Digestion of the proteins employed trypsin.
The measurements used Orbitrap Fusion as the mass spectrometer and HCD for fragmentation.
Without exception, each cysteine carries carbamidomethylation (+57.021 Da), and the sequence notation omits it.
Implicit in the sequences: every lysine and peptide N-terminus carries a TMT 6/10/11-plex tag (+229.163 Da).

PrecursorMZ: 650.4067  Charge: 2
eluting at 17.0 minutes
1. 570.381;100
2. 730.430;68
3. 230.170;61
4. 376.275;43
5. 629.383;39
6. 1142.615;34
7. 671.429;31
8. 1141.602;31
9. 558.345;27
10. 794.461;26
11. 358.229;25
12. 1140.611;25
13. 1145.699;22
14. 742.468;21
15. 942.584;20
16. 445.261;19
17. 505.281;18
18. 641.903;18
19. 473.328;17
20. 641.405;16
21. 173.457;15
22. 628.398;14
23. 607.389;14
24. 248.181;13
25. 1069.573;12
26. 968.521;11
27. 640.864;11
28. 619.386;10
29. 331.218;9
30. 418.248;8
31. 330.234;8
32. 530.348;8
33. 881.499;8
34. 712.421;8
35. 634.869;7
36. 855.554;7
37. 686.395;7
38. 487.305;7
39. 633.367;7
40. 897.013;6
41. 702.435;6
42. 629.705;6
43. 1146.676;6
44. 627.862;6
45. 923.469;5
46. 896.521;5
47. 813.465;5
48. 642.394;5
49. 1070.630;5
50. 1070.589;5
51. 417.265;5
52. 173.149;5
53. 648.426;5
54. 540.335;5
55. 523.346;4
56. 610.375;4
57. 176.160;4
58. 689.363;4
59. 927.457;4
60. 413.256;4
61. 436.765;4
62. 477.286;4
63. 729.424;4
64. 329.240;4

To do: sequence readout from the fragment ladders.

Given a precursor m/z of 650.4067 and a charge of 2+, the neutral mass equals 1298.799 Da.

y ions read from the C-terminal end; the starting point is water plus a proton (19.018):
y1 376.275: +357.257 = K(+229.16)
y2 473.328: +97.053 = P
y3 570.381: +97.053 = P
y4 671.429: +101.048 = T
y5 742.468: +71.039 = A
y6 855.554: +113.086 = L/I
y7 942.584: +87.030 = S
Remaining mass between the last y ion and MH+: 357.22 = Q with the terminal +229.16

From a start of one proton (1.007), the b ions read from the N-terminal end:
b1 358.229: +357.222 = Q with the terminal +229.16
b2 445.261: +87.032 = S
b3 558.345: +113.084 = L/I
b4 629.383: +71.038 = A
b5 730.430: +101.047 = T
Delta (MH+ - H2O - last b): 551.37 = a gap, left open

We match the spectrum to QSLATPPK, calculated mass 1298.796 Da. The ladders do not distinguish L from I.

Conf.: near certain, 99%
Assigned peaks: 230.17 is cleaved tag | 330.23 is a1 | 358.23 is b1 | 376.28 is y1 | 417.27 is a2 | 445.26 is b2 | 473.33 is y2 | 530.35 is a3 | 540.34 is b3-H2O | 558.35 is b3 | 570.38 is y3 | 629.38 is b4 | 641.41 is parent-H2O++ | 641.90 is parent-H2O++ isotope | 671.43 is y4 | 702.44 is a5 | 712.42 is b5-H2O | 730.43 is b5 | 742.47 is y5 | 855.55 is y6 | 942.58 is y7